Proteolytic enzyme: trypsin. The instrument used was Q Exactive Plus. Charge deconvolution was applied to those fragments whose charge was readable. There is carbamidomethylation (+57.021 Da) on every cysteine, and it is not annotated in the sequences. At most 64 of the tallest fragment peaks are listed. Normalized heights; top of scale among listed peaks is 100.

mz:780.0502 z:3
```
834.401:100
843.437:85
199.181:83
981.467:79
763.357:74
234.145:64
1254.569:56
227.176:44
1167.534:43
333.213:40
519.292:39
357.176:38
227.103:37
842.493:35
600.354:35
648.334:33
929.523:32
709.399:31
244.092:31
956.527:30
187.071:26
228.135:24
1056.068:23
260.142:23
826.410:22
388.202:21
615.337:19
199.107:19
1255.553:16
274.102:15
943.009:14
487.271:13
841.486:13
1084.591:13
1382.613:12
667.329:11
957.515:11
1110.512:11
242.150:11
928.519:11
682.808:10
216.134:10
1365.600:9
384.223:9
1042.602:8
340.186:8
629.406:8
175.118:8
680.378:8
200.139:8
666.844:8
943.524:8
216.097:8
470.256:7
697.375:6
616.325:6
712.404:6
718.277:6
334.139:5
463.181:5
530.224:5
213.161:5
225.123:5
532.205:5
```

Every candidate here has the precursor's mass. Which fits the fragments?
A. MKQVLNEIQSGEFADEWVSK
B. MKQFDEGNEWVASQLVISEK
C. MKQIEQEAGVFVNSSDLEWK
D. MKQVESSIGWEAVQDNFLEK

Candidate A. b and y ions matched in the spectrum: 18 for A, 3 for B, 2 for C and 3 for D.

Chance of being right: 0.99
Peak labels: 187.07 is GE internal, 200.14 is QV-CO internal, 213.16 is VL internal, 216.10 is QS internal, 216.13 is y2-H2O, 228.14 is QV internal, 234.15 is y2, 242.15 is IQ internal, 244.09 is NE internal, 260.14 is b2, 274.10 is SGE internal, 333.21 is y3, 334.14 is GEF internal, 357.18 is LNE internal, 388.20 is b3, 463.18 is EFAD internal, 470.26 is b8-NH3++, 487.27 is b4, 519.29 is y4, 530.22 is DEWV internal, 600.35 is b5, 648.33 is y5, 682.81 is y12-H2O++, 697.38 is b6-NH3, 763.36 is y6, 826.41 is b7-NH3, 834.40 is y7, 843.44 is b7, 956.53 is b8, 981.47 is y8, 1084.59 is b9, 1110.51 is y9, 1167.53 is y10, 1254.57 is y11, 1365.60 is y12-NH3, 1382.61 is y12